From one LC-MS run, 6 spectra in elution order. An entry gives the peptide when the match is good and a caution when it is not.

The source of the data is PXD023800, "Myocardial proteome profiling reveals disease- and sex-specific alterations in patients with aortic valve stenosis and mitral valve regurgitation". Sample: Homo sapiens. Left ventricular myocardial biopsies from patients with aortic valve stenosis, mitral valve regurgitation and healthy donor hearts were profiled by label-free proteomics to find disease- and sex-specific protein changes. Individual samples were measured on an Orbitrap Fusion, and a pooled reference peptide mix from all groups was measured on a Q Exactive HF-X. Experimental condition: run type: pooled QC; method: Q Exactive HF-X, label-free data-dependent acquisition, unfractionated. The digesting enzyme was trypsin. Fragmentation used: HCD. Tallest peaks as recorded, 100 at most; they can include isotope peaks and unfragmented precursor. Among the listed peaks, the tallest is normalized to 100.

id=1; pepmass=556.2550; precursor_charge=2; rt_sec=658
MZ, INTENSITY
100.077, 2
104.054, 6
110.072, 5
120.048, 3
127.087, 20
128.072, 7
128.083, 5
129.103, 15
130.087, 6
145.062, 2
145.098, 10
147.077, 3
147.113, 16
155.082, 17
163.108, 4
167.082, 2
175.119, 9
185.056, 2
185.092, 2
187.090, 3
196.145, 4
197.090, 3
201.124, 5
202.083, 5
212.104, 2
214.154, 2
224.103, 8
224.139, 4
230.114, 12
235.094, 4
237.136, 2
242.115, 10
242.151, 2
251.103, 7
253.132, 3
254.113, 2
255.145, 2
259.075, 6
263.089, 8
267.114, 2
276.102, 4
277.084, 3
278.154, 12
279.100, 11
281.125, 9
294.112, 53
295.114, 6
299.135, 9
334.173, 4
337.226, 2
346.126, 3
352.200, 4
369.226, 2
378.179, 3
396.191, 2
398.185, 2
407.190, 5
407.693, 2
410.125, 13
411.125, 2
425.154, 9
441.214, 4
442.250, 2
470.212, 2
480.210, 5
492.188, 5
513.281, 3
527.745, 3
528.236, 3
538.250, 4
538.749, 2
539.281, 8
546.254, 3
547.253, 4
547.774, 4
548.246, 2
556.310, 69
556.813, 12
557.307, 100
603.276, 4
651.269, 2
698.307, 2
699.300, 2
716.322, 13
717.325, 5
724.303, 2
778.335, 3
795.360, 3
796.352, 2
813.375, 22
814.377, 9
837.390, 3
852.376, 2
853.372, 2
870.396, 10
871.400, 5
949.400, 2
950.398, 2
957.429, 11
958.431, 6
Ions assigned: none
Top candidate: unassigned

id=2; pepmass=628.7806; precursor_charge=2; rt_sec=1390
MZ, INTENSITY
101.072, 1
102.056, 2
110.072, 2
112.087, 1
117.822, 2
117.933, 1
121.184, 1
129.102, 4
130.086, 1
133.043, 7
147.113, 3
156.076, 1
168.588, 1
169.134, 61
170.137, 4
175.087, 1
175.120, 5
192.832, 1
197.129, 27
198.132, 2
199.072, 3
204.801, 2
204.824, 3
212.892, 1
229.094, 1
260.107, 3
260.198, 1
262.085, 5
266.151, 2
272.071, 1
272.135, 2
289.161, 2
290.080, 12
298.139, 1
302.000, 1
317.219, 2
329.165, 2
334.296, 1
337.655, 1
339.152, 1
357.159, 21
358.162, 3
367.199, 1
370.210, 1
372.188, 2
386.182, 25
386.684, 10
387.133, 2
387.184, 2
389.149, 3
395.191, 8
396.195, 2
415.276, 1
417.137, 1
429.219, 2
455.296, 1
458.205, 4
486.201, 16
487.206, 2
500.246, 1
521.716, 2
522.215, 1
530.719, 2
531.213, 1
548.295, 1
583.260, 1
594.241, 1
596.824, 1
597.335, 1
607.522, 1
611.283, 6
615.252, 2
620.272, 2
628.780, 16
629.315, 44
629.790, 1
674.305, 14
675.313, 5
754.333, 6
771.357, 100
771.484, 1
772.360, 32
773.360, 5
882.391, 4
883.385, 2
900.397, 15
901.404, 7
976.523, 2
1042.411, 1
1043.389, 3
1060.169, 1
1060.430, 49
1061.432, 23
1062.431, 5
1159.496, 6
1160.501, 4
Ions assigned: 101.07 [immonium Q] | 102.06 [immonium E] | 112.09 [immonium R-NH3] | 133.04 [immonium C(cam)] | 169.13 [a2] | 170.14 [a2 13C] | 175.12 [y1] | 197.13 [b2] | 198.13 [b2 13C] | 260.11 [internal-VC[Carbamidomethyl]] | 262.09 [internal-C[Carbamidomethyl]E-CO] | 272.07 [internal-C[Carbamidomethyl]E-H2O] | 272.14 [y2-NH3] | 289.16 [y2] | 290.08 [internal-C[Carbamidomethyl]E] | 329.17 [a3] | 337.66 [y5++] | 339.15 [b3-H2O] | 357.16 [b3] | 358.16 [b3 13C] | 386.18 [y6++] | 386.68 [y6++ 13C] | 387.13 [internal-C[Carbamidomethyl]EP] | 387.18 [y6++ 13C2] | 389.15 [internal-VC[Carbamidomethyl]E] | 458.21 [a4] | 486.20 [b4] | 487.21 [b4 13C] | 521.72 [y8-H2O++] | 522.22 [y8-H2O++ 13C] | 530.72 [y8++] | 583.26 [b5] | 620.27 [precursor-NH3++] | 628.78 [precursor++] | 674.31 [y5] | 675.31 [y5 13C] | 754.33 [y6-NH3] | 771.36 [y6] | 772.36 [y6 13C] | 773.36 [y6 13C2] | 882.39 [y7-H2O] | 900.40 [y7] | 901.40 [y7 13C] | 1042.41 [y8-H2O] | 1060.43 [y8] | 1061.43 [y8 13C] | 1062.43 [y8 13C2] | 1159.50 [y9] | 1160.50 [y9 13C]
Top candidate: PVC[Carbamidomethyl]EPPC[Carbamidomethyl]QNR
Posterior probability: 0.99

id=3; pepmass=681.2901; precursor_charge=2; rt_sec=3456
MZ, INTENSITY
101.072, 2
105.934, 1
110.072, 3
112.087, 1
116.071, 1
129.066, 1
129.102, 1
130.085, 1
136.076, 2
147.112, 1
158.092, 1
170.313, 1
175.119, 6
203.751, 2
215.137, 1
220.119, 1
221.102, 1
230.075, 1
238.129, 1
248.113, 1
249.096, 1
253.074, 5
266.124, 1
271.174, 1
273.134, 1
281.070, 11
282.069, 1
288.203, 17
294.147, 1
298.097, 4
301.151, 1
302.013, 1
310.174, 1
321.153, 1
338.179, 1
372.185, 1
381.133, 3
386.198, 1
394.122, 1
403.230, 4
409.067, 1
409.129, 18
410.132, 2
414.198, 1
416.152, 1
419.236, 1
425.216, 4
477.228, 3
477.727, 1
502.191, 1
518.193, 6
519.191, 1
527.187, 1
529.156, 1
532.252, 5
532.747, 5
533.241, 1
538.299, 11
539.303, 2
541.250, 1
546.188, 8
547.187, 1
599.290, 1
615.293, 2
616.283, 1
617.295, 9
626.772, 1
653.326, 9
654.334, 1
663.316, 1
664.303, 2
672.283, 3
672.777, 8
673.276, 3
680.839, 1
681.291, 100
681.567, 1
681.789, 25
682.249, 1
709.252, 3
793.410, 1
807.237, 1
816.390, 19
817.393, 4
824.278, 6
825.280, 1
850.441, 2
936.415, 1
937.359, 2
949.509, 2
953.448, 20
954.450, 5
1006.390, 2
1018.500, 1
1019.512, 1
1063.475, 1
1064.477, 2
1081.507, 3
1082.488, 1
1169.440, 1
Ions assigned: 101.07 [immonium Q] | 110.07 [immonium H] | 112.09 [immonium R-NH3] | 136.08 [immonium Y] | 158.09 [y1-NH3] | 175.12 [y1] | 238.13 [internal-HQ-CO] | 253.07 [a2] | 266.12 [internal-HQ] | 281.07 [b2] | 321.15 [y2-NH3] | 338.18 [y2] | 381.13 [a3] | 409.13 [b3] | 410.13 [b3 13C] | 425.22 [y3] | 477.23 [y7++] | 477.73 [y7++ 13C] | 518.19 [a4] | 519.19 [a4 13C] | 529.16 [b4-NH3] | 532.25 [y8-H2O++] | 532.75 [y8-NH3++] | 538.30 [y4] | 539.30 [y4 13C] | 546.19 [b4] | 547.19 [b4 13C] | 653.33 [y5] | 654.33 [y5 13C] | 672.28 [precursor-H2O++] | 672.78 [precursor-NH3++] | 673.28 [precursor-NH3++ 13C] | 681.29 [precursor++] | 681.79 [precursor++ 13C] | 709.25 [b5] | 816.39 [y6] | 817.39 [y6 13C] | 824.28 [b6] | 825.28 [b6 13C] | 936.42 [y7-NH3] | 937.36 [b7] | 953.45 [y7] | 954.45 [y7 13C] | 1006.39 [b8-H2O] | 1064.48 [y8-NH3] | 1081.51 [y8] | 1169.44 [b9-H2O]
Top candidate: C[Pyro-carbamidomethyl]HQHYDLSYR
Posterior probability: 0.90

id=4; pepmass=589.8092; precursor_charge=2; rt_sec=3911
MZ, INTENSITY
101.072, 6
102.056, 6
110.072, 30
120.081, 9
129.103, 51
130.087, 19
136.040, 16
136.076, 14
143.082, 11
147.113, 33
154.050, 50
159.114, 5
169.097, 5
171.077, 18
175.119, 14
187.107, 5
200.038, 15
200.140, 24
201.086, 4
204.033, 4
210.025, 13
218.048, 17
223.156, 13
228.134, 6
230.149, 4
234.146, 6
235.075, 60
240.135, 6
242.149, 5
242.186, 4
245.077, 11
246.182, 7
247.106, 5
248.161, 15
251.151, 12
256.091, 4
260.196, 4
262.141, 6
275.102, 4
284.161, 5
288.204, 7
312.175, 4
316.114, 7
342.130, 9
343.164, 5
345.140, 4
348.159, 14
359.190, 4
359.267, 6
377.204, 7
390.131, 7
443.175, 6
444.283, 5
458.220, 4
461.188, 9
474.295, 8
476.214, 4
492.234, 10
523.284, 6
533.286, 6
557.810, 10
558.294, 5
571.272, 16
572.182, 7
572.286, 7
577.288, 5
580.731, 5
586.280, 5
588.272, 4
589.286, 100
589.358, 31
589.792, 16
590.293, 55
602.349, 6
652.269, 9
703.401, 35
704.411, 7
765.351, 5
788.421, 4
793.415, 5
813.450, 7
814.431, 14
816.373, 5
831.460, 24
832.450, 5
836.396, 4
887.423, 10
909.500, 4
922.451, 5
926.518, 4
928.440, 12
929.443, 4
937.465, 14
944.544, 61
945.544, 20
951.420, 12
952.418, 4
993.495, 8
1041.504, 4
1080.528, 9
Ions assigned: 101.07 [immonium Q] | 129.10 [y1-H2O] | 130.09 [y1-NH3] | 147.11 [y1] | 171.08 [b2-CH4SO] | 235.08 [b2] | 246.18 [y2] | 284.16 [b3-CH4SO] | 345.14 [internal-TQD] | 348.16 [b3] | 359.27 [y3] | 474.30 [y4] | 476.21 [b4] | 557.81 [precursor-CH4SO++] | 602.35 [y5] | 703.40 [y6] | 813.45 [y7-H2O] | 814.43 [y7-NH3] | 831.46 [y7] | 944.54 [y8] | 945.54 [y8 13C]
Top candidate: SM[Oxidation]LQTQDLVK
Posterior probability: 0.99

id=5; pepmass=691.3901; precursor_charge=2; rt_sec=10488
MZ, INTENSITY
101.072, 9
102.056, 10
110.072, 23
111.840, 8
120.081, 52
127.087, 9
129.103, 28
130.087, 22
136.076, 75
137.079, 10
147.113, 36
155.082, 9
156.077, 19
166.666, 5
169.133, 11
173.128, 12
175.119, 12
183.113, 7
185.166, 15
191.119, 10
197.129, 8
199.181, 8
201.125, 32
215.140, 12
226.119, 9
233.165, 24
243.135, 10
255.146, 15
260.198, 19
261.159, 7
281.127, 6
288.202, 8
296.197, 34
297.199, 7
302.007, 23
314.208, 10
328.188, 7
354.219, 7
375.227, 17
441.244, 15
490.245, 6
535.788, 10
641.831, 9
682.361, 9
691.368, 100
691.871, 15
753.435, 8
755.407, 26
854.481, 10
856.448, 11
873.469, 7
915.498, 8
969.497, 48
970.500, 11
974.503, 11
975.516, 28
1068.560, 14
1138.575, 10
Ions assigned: 101.07 [immonium Q] | 110.07 [immonium H] | 156.08 [y1] | 173.13 [a2] | 183.11 [b2-H2O] | 201.13 [b2] | 255.15 [y2] | 296.20 [b3-H2O] | 297.20 [b3-H2O 13C] | 314.21 [b3] | 328.19 [internal-LVD] | 354.22 [y3] | 441.24 [y4] | 755.41 [y7] | 854.48 [y8] | 969.50 [y9] | 970.50 [y9 13C] | 1068.56 [y10]
Top candidate: LSLVDVSQVSVVH
Posterior probability: 0.99

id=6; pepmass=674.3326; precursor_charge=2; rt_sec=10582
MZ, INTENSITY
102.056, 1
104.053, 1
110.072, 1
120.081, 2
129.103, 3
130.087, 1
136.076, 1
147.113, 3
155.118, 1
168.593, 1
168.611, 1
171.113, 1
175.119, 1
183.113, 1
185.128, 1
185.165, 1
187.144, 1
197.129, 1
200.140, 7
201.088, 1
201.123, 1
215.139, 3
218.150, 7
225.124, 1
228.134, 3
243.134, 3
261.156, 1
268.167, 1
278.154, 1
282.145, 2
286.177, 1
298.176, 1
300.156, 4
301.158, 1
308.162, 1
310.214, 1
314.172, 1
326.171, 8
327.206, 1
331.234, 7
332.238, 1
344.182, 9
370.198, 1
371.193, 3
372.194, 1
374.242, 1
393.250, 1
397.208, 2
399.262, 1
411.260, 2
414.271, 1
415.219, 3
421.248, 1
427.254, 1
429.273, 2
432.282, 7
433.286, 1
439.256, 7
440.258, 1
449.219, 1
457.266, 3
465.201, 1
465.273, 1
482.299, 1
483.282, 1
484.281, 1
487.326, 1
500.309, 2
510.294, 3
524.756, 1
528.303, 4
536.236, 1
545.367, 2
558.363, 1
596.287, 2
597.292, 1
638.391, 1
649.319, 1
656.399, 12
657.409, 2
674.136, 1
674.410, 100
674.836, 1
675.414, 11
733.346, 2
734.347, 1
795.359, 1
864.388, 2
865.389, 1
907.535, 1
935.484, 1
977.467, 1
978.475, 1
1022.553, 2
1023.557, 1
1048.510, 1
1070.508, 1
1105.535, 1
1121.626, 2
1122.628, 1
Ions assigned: 104.05 [immonium M] | 110.07 [immonium H] | 120.08 [immonium F] | 129.10 [y1-H2O] | 130.09 [y1-NH3] | 147.11 [y1] | 215.14 [a2] | 225.12 [b2-H2O] | 243.13 [b2] | 278.15 [y2] | 282.15 [b3-H2O] | 300.16 [b3] | 301.16 [b3 13C] | 371.19 [b4] | 372.19 [b4 13C] | 449.22 [y4] | 484.28 [b5] | 524.76 [y9++] | 596.29 [y5] | 597.29 [y5 13C] | 733.35 [y6] | 734.35 [y6 13C] | 864.39 [y7] | 865.39 [y7 13C] | 977.47 [y8] | 978.48 [y8 13C] | 1048.51 [y9] | 1070.51 [b10] | 1105.54 [y10]
Top candidate: [Formyl]-LTGAIMHFGNMK
Posterior probability: 0.60
Not ruled out: LT[Formyl]GAIMHFGNMK (0.25)
These differ only in where the modification sits.